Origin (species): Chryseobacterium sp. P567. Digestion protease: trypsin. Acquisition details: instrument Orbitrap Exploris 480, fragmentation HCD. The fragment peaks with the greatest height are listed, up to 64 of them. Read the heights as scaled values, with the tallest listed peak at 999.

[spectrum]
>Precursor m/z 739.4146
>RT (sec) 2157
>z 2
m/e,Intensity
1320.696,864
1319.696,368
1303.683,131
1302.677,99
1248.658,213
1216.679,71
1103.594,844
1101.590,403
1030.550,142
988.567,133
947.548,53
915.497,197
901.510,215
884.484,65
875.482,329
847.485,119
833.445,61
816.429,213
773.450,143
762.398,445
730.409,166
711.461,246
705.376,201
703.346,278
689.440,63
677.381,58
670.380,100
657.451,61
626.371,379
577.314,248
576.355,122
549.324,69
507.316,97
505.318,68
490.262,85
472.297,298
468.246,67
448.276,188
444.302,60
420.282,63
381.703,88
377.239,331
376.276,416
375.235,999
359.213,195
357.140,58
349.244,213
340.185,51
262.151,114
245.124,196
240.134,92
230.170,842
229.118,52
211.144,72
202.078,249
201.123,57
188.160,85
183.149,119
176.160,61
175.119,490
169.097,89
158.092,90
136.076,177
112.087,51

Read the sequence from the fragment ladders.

The precursor appears at m/z 739.4146 with charge 2+; its neutral mass is 1476.815 Da.

y ladder, read from the C-terminal end, beginning with water plus a proton (19.018):
y1 175.119: +156.101 = R
y2 262.151: +87.032 = S
y3 375.235: +113.084 = L/I
y4 490.262: +115.027 = D
y? 773.450: +283.188 = a stretch of undetermined residues
y? 901.510: +128.060 = Q
y? 1030.550: +129.040 = E
y? 1101.590: +71.040 = A
Going from the last y ion to the whole peptide (MH+): 376.23 = F with the terminal +229.16

Reading from the N-terminal end, the b series starts at a proton (1.007):
b1 377.239: +376.232 = F with the terminal +229.16
b2 448.276: +71.037 = A
b3 577.314: +129.038 = E
b4 705.376: +128.062 = Q
b5 762.398: +57.022 = G
b6 875.482: +113.084 = L/I
b7 988.567: +113.085 = L/I
b8 1103.594: +115.027 = D
b9 1216.679: +113.085 = L/I
From the end of the b ladder to the whole peptide (MH+, less water): 243.13 = possibly R + S (order not shown)

The spectrum matches [TMT6plex]-FAEQGLLDISR, whose calculated mass is 1476.814 Da. Telling L from I takes more than these masses.

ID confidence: very high, 99%
Peak labels:
175.119	y1
262.151	y2
375.235	y3
490.262	y4
773.450	y7
901.510	y8
1030.550	y9
1101.590	y10
377.239	b1
448.276	b2
577.314	b3
705.376	b4
762.398	b5
875.482	b6
988.567	b7
1103.594	b8
1216.679	b9
158.092	y1-NH3
245.124	y2-NH3
884.484	y8-NH3
349.244	a1
420.282	a2
549.324	a3
677.381	a4
847.485	a6
730.409	p-H2O++
201.123	int IS
229.118	int LD
112.087	imm. R-NH3
230.170	whole tag